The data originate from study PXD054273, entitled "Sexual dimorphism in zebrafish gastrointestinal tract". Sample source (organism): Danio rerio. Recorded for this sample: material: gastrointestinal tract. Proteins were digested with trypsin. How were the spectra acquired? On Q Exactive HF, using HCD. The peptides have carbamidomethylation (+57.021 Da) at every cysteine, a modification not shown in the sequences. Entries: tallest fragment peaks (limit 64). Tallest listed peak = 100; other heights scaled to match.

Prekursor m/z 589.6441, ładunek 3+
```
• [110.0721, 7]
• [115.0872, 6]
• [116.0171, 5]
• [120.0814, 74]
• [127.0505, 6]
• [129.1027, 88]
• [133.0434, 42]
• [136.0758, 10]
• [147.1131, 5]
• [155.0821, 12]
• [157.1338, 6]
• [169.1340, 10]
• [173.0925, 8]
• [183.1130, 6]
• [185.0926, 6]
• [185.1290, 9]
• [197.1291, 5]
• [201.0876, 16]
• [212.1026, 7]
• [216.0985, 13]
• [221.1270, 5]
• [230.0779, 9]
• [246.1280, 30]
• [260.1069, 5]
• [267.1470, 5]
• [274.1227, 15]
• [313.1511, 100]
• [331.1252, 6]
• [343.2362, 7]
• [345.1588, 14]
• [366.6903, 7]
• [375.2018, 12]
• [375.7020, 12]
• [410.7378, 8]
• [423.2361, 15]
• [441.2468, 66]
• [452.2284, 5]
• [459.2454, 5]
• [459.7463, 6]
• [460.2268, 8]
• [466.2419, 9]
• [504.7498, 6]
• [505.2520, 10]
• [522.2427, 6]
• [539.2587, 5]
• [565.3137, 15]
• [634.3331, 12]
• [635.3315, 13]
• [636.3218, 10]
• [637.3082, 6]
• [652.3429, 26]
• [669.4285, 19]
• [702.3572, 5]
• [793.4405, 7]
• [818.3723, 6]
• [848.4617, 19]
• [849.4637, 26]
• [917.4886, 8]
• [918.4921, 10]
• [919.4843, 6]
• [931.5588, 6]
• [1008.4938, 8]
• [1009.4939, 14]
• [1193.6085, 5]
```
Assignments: y1 at 147.1131, y3 at 343.2362, y6 at 669.4285, y8 at 931.5588, b3 at 230.0779, b4 at 331.1252, y1-H2O at 129.1027, imm. F at 120.0814, imm. C(cam) at 133.0434, imm. Y at 136.0758
Ranking:
#1 GDGTFVCVYVPTKPVK - high, 90%
Mods: only the fixed ones; Calculated mass: 1765.9073 Da; Explained intensity: 28%; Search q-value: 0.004; Protein: Filamin-C isoform X1 (flnca, A0AC58IZ27); Residues: 747-762; Protein's organism: Danio rerio; Precursor neutral mass: 1765.910 Da; Residues whose order the peaks leave open: G1-G3, F5-V8, Y9-V10, P11-K13, P14-V15